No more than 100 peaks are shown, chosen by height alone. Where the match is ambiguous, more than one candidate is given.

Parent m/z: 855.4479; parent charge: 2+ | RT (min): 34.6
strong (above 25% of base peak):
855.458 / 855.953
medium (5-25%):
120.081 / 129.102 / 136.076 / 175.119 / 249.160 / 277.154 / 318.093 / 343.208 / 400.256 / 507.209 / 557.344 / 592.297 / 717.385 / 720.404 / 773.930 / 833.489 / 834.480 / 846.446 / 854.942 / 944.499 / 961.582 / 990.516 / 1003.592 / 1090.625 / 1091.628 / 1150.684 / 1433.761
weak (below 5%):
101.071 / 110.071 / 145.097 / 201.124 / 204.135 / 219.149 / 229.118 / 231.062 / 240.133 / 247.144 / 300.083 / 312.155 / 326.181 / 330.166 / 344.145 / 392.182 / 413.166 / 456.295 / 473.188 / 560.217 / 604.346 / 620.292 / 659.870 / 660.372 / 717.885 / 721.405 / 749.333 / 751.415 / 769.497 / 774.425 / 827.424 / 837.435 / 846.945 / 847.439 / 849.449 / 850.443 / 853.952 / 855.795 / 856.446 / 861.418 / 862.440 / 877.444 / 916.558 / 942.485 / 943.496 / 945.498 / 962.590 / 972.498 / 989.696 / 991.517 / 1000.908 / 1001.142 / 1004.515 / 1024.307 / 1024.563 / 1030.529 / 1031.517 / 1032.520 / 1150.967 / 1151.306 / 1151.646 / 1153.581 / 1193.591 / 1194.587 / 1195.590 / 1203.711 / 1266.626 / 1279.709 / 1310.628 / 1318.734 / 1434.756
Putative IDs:
1) DDSLEFSFGAKLPVGK: 90%
Mods: none
Formula: C78H120N18O25
Calculated mass: 1708.8672 Da
Backbone bonds with an ion: 9 of 15
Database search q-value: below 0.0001
Protein match: Beta-hexosaminidase Amuc_2136 (Amuc_2136, B2UPR7)
Protein positions: 666-681
Residues the ladder does not order: G9-L12, P13-V14, G15-K16
Ion assignments:
mz,ion
204.135,y2
400.256,y4
769.497,y8
916.558,y9
1003.592,y10
1279.709,y12
231.062,b2
318.093,b3
560.217,b5
1310.628,b12
129.102,y1-H2O
300.083,b3-H2O
413.166,b4-H2O
846.446,parent-H2O++
120.081,F immonium
846.945,parent-H2O++ isotope

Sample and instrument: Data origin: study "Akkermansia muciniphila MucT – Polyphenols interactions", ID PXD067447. Sample from Akkermansia muciniphila ATCC BAA-835. The peptides come from proteins digested with trypsin. The instrument in this experiment was Orbitrap Exploris 480; ions were fragmented by HCD.